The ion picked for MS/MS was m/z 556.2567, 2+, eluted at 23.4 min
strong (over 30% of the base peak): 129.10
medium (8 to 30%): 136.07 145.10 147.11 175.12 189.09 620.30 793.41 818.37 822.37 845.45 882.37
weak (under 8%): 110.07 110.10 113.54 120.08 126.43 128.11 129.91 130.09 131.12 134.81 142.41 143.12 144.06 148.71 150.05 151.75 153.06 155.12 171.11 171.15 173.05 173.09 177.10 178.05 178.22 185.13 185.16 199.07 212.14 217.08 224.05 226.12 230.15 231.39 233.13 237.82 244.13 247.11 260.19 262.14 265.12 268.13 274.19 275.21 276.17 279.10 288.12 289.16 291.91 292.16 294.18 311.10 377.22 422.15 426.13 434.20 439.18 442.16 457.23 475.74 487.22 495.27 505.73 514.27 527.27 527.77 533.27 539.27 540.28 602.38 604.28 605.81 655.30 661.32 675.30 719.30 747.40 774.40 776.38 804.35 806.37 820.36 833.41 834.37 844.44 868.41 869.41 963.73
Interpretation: TKYDYM(+15.99)FK, high, 99%
Modifications: oxidation on M6; Error: -6.1 ppm; Intensity explained: 41%; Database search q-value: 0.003; Protein's organism: Flavobacterium johnsoniae; Neutral mass: 1110.499 Da; Order taken from the database: Y5-M6
Peak assignments: 147.11 -> y1, 294.18 -> y2, 604.28 -> y4, 719.30 -> y5, 882.37 -> y6, 505.73 -> y7²⁺, 230.15 -> b2, 129.10 -> y1-H2O, 130.09 -> y1-NH3, 276.17 -> y2-H2O, 377.22 -> y3-CH4SO, 540.28 -> y4-CH4SO, 655.30 -> y5-CH4SO, 818.37 -> y6-CH4SO, 212.14 -> b2-H2O, 120.08 -> Imm-F, 136.07 -> Imm-Y

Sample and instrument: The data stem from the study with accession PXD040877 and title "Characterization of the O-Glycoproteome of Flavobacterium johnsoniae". The sample was sourced from Flavobacterium johnsoniae UW101. Recorded for this sample: strain: UW101; material: soluble fraction; extract: SDS-PAGE gel bands, trypsin digest. Protease: trypsin. Acquisition instrument: Orbitrap Fusion Lumos.